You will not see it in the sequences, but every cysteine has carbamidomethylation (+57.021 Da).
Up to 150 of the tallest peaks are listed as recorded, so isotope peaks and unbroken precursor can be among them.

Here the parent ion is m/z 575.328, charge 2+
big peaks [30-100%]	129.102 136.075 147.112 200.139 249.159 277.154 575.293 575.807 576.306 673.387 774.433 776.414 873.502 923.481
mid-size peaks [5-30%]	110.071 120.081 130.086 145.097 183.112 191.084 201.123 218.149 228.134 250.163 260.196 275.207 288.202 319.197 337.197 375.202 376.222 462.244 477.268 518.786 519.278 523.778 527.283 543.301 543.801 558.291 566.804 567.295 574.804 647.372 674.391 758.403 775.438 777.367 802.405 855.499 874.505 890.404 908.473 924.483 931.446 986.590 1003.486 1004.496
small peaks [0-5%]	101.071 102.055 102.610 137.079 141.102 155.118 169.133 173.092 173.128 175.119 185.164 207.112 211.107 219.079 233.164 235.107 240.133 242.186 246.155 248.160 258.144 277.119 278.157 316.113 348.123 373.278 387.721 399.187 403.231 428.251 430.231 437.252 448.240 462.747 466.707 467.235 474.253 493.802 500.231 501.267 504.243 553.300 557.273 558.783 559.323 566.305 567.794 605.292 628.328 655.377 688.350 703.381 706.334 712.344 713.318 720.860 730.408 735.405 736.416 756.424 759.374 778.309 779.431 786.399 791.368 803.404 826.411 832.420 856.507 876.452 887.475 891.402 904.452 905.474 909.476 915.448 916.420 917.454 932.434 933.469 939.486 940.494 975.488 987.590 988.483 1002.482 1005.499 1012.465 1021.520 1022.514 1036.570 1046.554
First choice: YLVTPVSDKK
Chance of being right: 50%
Other contenders: YIVTPVSDKK (prob. 50%)
Assigned peaks, taking the likeliest candidate:
y1-H2O: 129.102
y1-NH3: 130.086
imm Y: 136.075
imm Y M+1: 137.079
y1: 147.112
a2: 249.159
a2 M+1: 250.163
y2: 275.207
b2: 277.154
b2 M+1: 278.157
y6 2+: 337.197
b3: 376.222
y7 2+: 387.721
internal-PVSD: 399.187
y8-H2O 2+: 428.251
internal-VSDK: 430.231
y8 2+: 437.252
b4: 477.268
y9 2+: 493.802
internal-PVSDK: 527.283
b6-H2O: 655.377
b6: 673.387
b6 M+1: 674.391
y7-H2O: 756.424
y7: 774.433
y7 M+1: 775.438
y8-H2O: 855.499
y8-H2O M+1: 856.507
y8: 873.502
y8 M+1: 874.505
y9: 986.590
y9 M+1: 987.590
Apparently also in the isolation window: NLFEKAETAK (2+), giving y2 218.149, b2 228.134, y3 319.197, b3 375.202, y4 448.240, b4 504.243, y5 519.278, y6 647.372, b6 703.381, y7 776.414, b7 832.420, y8 923.481, b8 933.469, b9 1004.496, y9 1036.570

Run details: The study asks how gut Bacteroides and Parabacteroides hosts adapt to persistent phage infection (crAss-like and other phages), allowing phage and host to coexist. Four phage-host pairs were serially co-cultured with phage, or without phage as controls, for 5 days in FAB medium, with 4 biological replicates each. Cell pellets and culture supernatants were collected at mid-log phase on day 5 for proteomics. For digestion, trypsin was used. The fragmentation method was HCD, and the measurements were made on Orbitrap Exploris 480.